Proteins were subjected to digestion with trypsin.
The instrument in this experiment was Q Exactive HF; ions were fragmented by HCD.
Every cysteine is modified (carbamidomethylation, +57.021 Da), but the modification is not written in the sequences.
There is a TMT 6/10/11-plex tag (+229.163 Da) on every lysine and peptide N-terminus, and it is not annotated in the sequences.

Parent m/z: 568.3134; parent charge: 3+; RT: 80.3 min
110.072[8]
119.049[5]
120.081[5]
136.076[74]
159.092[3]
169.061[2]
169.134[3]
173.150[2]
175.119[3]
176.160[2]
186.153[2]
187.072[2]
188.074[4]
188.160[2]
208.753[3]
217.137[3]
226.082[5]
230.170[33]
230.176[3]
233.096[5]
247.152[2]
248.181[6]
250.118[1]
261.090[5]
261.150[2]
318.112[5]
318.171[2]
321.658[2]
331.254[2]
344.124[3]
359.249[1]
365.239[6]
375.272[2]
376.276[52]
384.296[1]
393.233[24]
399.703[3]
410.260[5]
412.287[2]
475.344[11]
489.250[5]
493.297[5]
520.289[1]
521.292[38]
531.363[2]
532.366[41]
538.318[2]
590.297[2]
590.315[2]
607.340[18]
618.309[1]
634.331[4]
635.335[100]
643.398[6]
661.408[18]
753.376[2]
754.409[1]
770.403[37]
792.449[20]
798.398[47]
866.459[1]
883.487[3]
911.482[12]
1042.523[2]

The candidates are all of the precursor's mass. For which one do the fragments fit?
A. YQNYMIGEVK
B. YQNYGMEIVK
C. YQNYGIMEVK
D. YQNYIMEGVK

Candidate D. Looking at matched b and y ions, we get 8 for A, 6 for B, 6 for C and 11 for D.

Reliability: 0.99
Annotated peaks:
376.276 → y1
475.344 → y2
532.366 → y3
661.408 → y4
792.449 → y5
393.233 → b1
521.292 → b2
635.335 → b3
798.398 → b4
911.482 → b5
1042.523 → b6
359.249 → y1-NH3
643.398 → y4-H2O
618.309 → b3-NH3
365.239 → a1
493.297 → a2
607.340 → a3
770.403 → a4
883.487 → a5
169.061 → internal-EG-H2O
187.072 → internal-EG
233.096 → internal-ME-CO
261.090 → internal-ME
318.112 → internal-MEG
136.076 → imm(Y)
230.170 → intact tag